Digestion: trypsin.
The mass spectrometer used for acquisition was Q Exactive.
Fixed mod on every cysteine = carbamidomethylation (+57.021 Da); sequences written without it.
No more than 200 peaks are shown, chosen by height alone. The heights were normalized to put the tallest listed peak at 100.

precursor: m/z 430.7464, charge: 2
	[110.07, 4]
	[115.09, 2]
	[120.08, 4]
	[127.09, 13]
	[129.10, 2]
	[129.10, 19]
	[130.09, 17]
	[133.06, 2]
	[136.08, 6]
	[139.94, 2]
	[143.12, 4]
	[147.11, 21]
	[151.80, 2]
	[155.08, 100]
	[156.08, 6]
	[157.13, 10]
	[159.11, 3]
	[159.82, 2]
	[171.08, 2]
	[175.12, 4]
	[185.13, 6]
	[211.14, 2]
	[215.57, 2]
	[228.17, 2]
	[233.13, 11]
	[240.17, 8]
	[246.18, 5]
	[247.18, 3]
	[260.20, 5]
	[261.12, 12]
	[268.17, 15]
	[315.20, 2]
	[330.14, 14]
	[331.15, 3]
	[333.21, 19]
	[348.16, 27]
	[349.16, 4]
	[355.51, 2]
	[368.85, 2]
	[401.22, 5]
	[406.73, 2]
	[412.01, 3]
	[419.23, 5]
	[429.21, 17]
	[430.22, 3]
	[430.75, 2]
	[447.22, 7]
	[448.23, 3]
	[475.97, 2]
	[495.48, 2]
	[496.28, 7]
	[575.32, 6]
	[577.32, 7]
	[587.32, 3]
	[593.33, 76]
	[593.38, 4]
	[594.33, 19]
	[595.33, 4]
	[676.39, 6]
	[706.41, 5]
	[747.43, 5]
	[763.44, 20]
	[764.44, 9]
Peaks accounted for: 147.11 [y1]; 246.18 [y2]; 333.21 [y3]; 496.28 [y4]; 593.33 [y5]; 706.41 [y6]; 763.44 [y7]; 155.08 [b2]; 268.17 [b3]; 129.10 [y1-H2O]; 130.09 [y1-NH3]; 228.17 [y2-H2O]; 315.20 [y3-H2O]; 575.32 [y5-H2O]; 127.09 [a2]; 240.17 [a3]; 430.75 [parent^2+]; 211.14 [IP internal]; 233.13 [PY-CO internal]; 261.12 [PY internal]; 330.14 [PYS-H2O internal]; 348.16 [PYS internal]; 447.22 [PYSV internal]; 136.08 [imm Y]; 156.08 [b2 isotope]; 331.15 [PYS-H2O internal isotope]; 349.16 [PYS internal isotope]; 448.23 [PYSV internal isotope]; 594.33 [y5 isotope]; 595.33 [y5 2nd isotope]; 764.44 [y7 isotope]
Proposed sequence: PGIPYSVK
Match confidence: firm
Theoretical neutral mass: 859.4804 Da
Matched intensity: 78%
Cleavages seen: 7 of 7
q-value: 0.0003
Residues whose order the peaks leave open: none